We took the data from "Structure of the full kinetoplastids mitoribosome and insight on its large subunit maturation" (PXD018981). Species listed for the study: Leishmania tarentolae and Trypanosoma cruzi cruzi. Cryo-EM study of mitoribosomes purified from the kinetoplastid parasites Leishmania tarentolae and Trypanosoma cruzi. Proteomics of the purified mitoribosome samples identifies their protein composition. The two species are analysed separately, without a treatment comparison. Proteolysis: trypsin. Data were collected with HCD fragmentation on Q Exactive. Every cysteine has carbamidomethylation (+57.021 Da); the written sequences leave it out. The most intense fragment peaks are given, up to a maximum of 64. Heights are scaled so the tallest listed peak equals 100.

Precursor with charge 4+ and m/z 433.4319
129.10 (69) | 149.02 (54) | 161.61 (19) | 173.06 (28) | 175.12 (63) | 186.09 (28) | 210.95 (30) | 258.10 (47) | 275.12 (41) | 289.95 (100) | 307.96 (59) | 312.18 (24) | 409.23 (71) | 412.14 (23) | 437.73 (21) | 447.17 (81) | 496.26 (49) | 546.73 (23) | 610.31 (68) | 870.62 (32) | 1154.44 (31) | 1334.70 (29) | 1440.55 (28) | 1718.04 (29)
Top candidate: HHGDMDGDANANSPHR, probability 90%
Modifications: none | Elemental formula: C67H99N27O26S | Calculated monoisotopic mass: 1729.6975 Da | Intensity explained: 38% | Bonds covered: 7 of 15 | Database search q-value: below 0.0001 | Measured neutral mass: 1729.698 Da
Peak labels: {"y1": 175.12, "b2": 275.12, "y2": 312.18, "y3": 409.23, "b4": 447.17, "y4": 496.26, "y5": 610.31}